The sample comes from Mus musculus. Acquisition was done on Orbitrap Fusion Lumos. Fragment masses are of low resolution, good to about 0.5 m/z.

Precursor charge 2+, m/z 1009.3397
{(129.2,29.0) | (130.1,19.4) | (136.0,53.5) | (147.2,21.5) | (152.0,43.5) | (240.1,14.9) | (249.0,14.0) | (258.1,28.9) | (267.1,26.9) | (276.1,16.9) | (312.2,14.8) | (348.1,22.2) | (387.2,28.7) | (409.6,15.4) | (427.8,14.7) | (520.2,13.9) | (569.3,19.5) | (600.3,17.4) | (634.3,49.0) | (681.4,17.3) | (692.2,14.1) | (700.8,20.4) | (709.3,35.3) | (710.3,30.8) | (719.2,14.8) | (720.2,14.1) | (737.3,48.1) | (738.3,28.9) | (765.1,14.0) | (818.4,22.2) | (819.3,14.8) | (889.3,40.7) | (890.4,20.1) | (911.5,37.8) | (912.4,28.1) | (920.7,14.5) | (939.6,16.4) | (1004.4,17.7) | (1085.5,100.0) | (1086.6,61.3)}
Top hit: GNS[+79.9663]DDEHPVAS[+79.9663]DNDEEK
Match probability: 99%
PTMs: phosphorylation on S3 and phosphorylation on S11; Chemical formula: C72H110N22O42P2; Monoisotopic mass: 2016.6623 Da; Precursor mass error: +1.3 ppm; From protein: RNA polymerase-associated protein LEO1 (Leo1, Q5XJE5); Taxon: Mus musculus; Order taken from the database: G1-D5, E6-D12, D14-E15
Marked peaks: y1 (147.2), y2 (276.1), y4 (520.2), y5 (634.3), b5 (569.3), y1-H2O (129.2), y3-H2O (387.2), y8-H3PO4 (889.3), y10-H3PO4 (1085.5), b6-H3PO4 (600.3), b6-NH3 (681.4), b7-H3PO4 (737.3), b10-H3PO4 (1004.4), b13-H3PO4^2 (700.8), b7-NH3 or y7-H3PO4 (818.4), b7-H3PO4 M+1 (738.3), y8-H3PO4 M+1 (890.4)